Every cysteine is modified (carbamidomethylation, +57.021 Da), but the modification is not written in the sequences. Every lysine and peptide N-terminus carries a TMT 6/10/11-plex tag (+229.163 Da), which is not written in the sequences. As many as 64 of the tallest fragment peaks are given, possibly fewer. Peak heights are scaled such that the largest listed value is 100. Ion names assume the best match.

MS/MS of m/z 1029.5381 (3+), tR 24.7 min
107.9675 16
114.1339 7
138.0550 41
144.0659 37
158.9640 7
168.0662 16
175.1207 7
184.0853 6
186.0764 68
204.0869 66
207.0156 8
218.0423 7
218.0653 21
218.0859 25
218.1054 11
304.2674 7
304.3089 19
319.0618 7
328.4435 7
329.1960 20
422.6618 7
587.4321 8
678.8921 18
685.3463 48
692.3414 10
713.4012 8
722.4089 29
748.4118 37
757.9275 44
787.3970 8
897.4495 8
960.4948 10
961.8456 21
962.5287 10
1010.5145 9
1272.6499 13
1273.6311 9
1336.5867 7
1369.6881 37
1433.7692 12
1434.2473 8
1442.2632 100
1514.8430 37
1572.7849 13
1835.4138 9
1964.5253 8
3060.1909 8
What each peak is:
* 175.12 = y1
* 748.41 = y6
* 960.49 = y8
* 1272.65 = y11
* 1369.69 = y12
* 685.35 = y12²⁺
* 587.43 = b1
* 678.89 = b7²⁺
* 722.41 = b8²⁺
* 1514.84 = b9
* 757.93 = b9²⁺
* 962.53 = b13²⁺
* 713.40 = b8-H2O²⁺
* 138.06 = HexNAc fragment oxonium
* 144.07 = HexNAc fragment oxonium
* 168.07 = HexNAc-2H2O oxonium
* 186.08 = HexNAc-H2O oxonium
* 204.09 = HexNAc oxonium
* 961.85 = Y0³⁺
* 1442.26 = Y0²⁺
Suggested sequence: KQQQQEQSAPPSQPDGQLQFR plus O-linked sugar of composition HexNAc1 (+203.079 Da), site not determined, probability 0.90
Measured neutral mass: 3085.592 Da

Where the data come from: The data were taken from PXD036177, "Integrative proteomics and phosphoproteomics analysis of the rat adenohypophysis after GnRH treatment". In terms of species, the sample is from Rattus norvegicus. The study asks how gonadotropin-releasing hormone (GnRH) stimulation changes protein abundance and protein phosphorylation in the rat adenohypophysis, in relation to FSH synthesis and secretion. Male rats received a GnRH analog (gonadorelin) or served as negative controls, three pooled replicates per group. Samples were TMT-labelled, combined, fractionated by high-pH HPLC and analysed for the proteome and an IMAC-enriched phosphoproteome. Experimental condition: material: adenohypophysis; multiplexed conditions: negative control and GnRH (gonadorelin) treated. Proteolytic enzyme: trypsin. Fragment spectra were generated by HCD and measured on Q Exactive HF.